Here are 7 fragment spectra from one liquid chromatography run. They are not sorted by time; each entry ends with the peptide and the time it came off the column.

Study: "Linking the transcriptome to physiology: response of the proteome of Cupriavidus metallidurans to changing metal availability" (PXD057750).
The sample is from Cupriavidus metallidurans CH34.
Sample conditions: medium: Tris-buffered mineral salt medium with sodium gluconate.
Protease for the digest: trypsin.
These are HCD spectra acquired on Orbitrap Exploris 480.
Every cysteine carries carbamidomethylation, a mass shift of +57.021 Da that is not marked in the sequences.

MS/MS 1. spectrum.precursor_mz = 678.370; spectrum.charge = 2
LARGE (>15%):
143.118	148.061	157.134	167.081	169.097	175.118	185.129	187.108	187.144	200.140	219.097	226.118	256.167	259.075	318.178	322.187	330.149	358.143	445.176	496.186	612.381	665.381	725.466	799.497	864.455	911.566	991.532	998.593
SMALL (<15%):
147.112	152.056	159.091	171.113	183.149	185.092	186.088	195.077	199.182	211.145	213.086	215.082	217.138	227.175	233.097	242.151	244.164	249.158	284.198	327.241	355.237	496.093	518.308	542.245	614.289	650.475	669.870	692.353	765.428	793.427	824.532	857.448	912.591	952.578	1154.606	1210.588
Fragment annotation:
m/z 175.118: y1
m/z 195.077: b2-CH4SO
m/z 259.075: b2
m/z 330.149: a3
m/z 358.143: b3
m/z 445.176: b4
m/z 612.381: y5
m/z 725.466: y6
m/z 824.532: y7
m/z 911.566: y8
m/z 998.593: y9
First choice: (-17.03)-QM(+15.99)VSSVLPLLNR (99%)
RT (min): 125.8

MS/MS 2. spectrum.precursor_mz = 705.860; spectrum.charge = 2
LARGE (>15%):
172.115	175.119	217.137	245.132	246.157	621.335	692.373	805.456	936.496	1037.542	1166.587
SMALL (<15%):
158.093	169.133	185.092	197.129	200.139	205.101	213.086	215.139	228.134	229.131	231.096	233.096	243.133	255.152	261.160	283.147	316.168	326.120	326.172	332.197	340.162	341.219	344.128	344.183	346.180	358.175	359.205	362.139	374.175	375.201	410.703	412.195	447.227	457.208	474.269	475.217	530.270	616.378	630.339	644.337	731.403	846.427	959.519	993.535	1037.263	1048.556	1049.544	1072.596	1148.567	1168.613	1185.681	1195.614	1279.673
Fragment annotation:
m/z 158.093: y1-NH3
m/z 175.119: y1
m/z 205.101: int TM-CO
m/z 213.086: int ET-H2O
m/z 215.139: int LE-CO
m/z 217.137: a2
m/z 229.131: y2-NH3
m/z 231.096: int ET
m/z 233.096: int TM
m/z 243.133: int LE
m/z 245.132: b2
m/z 246.157: y2
m/z 316.168: int MLA
m/z 326.172: int LET-H2O
m/z 332.197: int LAF
m/z 344.128: int ETM-H2O
m/z 344.183: int LET
m/z 346.180: a3
m/z 358.175: y3-NH3
m/z 362.139: int ETM
m/z 374.175: b3
m/z 375.201: y3
m/z 447.227: a4
m/z 457.208: b4-H2O
m/z 474.269: y4
m/z 475.217: b4
m/z 621.335: y5
m/z 692.373: y6
m/z 805.456: y7
m/z 936.496: y8
m/z 1037.542: y9
m/z 1148.567: y10-H2O
m/z 1166.587: y10
m/z 1279.673: y11
First choice: MLETMLAFVEAR (99%)
RT (min): 132.2

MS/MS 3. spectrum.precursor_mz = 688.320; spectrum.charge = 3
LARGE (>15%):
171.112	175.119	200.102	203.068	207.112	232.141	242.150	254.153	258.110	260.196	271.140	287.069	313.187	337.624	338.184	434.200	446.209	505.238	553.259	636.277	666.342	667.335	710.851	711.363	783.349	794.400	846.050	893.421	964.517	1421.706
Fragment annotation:
m/z 175.119: y1
m/z 203.068: int DS
m/z 232.141: y2
m/z 242.150: int IQ
m/z 434.200: y4
m/z 505.238: y5
m/z 553.259: b5
m/z 636.277: y6
m/z 666.342: b6
m/z 783.349: y7
m/z 794.400: b7
First choice: VMHANIQVGDSQFMASDGR (99%)
RT (min): 70.4

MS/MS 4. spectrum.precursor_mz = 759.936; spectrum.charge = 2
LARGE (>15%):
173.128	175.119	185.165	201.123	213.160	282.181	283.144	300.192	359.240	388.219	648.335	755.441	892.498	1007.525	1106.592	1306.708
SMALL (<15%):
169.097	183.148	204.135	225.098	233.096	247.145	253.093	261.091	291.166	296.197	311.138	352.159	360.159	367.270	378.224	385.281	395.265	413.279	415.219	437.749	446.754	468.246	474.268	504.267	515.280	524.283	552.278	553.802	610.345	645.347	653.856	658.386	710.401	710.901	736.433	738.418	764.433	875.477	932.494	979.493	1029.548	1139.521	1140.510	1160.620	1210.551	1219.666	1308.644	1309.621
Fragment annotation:
m/z 169.097: int PA
m/z 173.128: int LS-CO
m/z 175.119: y1
m/z 185.165: a2
m/z 201.123: int LS
m/z 213.160: b2
m/z 225.098: int DH-CO
m/z 253.093: int DH
m/z 282.181: b3-H2O
m/z 300.192: b3
m/z 352.159: int VDH
m/z 359.240: y3
m/z 378.224: y7^2
m/z 385.281: a4
m/z 395.265: b4-H2O
m/z 413.279: b4
m/z 415.219: int SIVD
m/z 437.749: y8-H2O^2
m/z 446.754: y8^2
m/z 468.246: int PALDA
m/z 474.268: y4
m/z 504.267: y9^2
m/z 553.802: y10^2
m/z 610.345: y11^2
m/z 645.347: y12-NH3^2
m/z 653.856: y12^2
m/z 658.386: y6
m/z 710.401: y13^2
m/z 710.901: y13^2 13C
m/z 736.433: a7
m/z 738.418: y7-NH3
m/z 755.441: y7
m/z 764.433: b7
m/z 875.477: y8-NH3
m/z 892.498: y8
m/z 1007.525: y9
m/z 1106.592: y10
m/z 1160.620: b11
m/z 1306.708: y12
First choice: VLSIVDHPALDAIR (99%)
Further peaks fit a co-eluting peptide: FYACSMLPYPSGK [z=2] - y2 204.135, y3 291.166, b2 311.138, y4 388.219, y6 648.335, y9 979.493, y10 1139.521, y11 1210.551
RT (min): 88.6

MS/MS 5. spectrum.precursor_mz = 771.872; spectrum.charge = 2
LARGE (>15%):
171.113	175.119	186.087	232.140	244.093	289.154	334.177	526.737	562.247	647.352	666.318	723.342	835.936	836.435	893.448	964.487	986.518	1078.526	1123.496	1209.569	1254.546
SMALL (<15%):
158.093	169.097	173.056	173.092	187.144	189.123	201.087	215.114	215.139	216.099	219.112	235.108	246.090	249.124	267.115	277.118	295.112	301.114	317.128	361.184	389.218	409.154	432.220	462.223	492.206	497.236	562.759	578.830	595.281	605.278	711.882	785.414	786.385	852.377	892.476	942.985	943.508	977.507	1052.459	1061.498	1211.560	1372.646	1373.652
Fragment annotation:
m/z 158.093: y1-NH3
m/z 171.113: b2
m/z 173.092: int AE-CO
m/z 175.119: y1
m/z 186.087: int NA
m/z 201.087: int AE
m/z 215.114: y2-NH3
m/z 232.140: y2
m/z 235.108: int AY
m/z 246.090: int MN
m/z 267.115: int YM-CO
m/z 295.112: int YM
m/z 317.128: int MNA
m/z 334.177: b3
m/z 361.184: y3
m/z 409.154: int YMN
m/z 432.220: y4
m/z 595.281: y5
m/z 605.278: y12^2
m/z 666.318: y6
m/z 723.342: y7
m/z 836.435: y8
m/z 893.448: y9
m/z 964.487: y10
m/z 1061.498: y11-NH3
m/z 1078.526: y11
m/z 1209.569: y12
m/z 1372.646: y13
m/z 1373.652: y13 13C
First choice: VAYMNAGLGAYAEGR (99%)
RT (min): 73.1

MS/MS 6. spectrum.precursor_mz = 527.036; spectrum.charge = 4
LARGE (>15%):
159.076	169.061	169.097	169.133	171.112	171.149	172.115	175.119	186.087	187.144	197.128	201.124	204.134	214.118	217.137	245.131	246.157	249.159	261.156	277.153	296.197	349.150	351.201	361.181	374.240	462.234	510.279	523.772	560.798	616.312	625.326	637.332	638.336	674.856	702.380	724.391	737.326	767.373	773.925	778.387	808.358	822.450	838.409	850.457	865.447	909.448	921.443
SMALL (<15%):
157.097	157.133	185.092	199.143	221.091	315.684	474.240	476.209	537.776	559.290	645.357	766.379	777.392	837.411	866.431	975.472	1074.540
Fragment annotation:
m/z 186.087: int GAG
m/z 204.134: y2
m/z 249.159: a2
m/z 261.156: y3
m/z 277.153: b2
m/z 296.197: int PVV
m/z 349.150: int YGQ
m/z 374.240: y4
m/z 462.234: b4
m/z 559.290: b5
m/z 560.798: y12^2
m/z 616.312: y13-H2O^2
m/z 625.326: y13^2
m/z 674.856: y14^2
m/z 702.380: p^3
m/z 724.391: y15^2
m/z 773.925: y16^2
m/z 822.450: y17^2
m/z 850.457: y10
First choice: LYGQPVVVENRPGAGGHIGGK (99%)
RT (min): 47.8

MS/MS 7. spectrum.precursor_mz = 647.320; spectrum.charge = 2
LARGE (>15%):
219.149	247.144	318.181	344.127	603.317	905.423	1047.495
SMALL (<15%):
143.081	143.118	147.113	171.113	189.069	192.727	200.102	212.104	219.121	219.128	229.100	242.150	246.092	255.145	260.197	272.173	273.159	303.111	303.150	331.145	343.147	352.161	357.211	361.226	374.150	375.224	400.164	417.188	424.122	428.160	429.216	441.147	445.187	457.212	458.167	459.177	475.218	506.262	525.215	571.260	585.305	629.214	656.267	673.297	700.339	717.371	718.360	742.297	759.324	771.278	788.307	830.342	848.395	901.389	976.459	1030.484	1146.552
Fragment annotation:
m/z 143.081: int AA
m/z 143.118: int VA-CO
m/z 147.113: y1
m/z 171.113: int VA
m/z 189.069: int GM
m/z 200.102: int AAG
m/z 212.104: int NP
m/z 219.149: a2
m/z 229.100: int PM
m/z 242.150: int VAA
m/z 246.092: int MN
m/z 247.144: b2
m/z 260.197: y2
m/z 303.111: int GMN
m/z 318.181: b3
m/z 331.145: int AAGM
m/z 344.127: int PMD
m/z 357.211: y3-H2O
m/z 374.150: int AGMN
m/z 375.224: y3
m/z 400.164: int GMNP
m/z 457.212: int PMDL
m/z 458.167: int NPMD
m/z 506.262: y4
m/z 585.305: y5-H2O
m/z 603.317: y5
m/z 700.339: y6-NH3
m/z 848.395: y7
m/z 905.423: y8
m/z 976.459: y9
m/z 1047.495: y10
m/z 1146.552: y11
First choice: FVAAGMNPMDLK (99%)
RT (min): 86.2